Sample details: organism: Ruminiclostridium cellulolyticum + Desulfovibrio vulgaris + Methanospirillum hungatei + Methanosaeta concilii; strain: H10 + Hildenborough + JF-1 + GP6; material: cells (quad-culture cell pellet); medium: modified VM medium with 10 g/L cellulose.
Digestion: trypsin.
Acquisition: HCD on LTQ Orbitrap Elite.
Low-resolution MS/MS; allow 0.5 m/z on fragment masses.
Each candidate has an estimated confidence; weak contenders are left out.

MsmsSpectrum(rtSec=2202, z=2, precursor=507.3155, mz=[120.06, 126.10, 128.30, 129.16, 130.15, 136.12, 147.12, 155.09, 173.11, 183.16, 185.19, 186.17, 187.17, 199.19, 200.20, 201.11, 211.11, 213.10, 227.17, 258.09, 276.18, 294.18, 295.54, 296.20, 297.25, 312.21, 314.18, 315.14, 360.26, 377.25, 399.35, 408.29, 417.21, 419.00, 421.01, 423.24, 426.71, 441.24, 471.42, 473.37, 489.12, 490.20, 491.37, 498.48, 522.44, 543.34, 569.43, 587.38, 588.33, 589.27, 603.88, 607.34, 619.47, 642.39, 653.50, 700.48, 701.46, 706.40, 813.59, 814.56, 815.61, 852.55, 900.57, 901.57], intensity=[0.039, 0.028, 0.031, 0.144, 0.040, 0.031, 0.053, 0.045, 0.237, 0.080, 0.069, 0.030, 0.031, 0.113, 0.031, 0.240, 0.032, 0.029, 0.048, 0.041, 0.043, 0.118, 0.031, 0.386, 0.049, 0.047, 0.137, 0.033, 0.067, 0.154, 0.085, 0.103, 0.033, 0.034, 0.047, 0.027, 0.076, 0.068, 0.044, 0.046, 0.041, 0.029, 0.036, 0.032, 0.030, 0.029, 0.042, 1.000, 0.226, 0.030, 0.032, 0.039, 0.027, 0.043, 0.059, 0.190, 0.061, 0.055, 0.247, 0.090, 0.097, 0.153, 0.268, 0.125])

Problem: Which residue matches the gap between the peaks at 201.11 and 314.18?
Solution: The residue matching the gap of 113.07 is leucine or isoleucine (L/I), residue mass 113.08.

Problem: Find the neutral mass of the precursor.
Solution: 1012.616 Da [(m/z − 1.00728) × 2].

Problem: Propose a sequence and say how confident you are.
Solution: LSLIPITEK (confidence 99%)

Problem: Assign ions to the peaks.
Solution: 129.16 y1-H2O; 147.12 y1; 173.11 a2; 183.16 b2-H2O; 201.11 b2; 276.18 y2; 294.18 y5++; 296.20 b3-H2O; 314.18 b3; 360.26 y3-NH3; 377.25 y3; 399.35 a4; 473.37 y4-NH3; 569.43 y5-H2O; 587.38 y5; 588.33 y5 isotope; 619.47 b6-H2O; 700.48 y6; 701.46 y6 isotope; 813.59 y7; 814.56 y7 isotope; 900.57 y8; 901.57 y8 isotope

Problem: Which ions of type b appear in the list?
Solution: b2 and b3.

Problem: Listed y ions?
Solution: y1, y2, y3, y5, y6, y7 and y8.

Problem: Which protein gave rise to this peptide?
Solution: Thiamine diphosphokinase (Ccel_1538, B8I264, Ruminiclostridium cellulolyticum), residues 152 to 160.

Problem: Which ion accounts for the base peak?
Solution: m/z 587.38 is labelled y5, which refers to the last 5 residues (PITEK), charge 1+.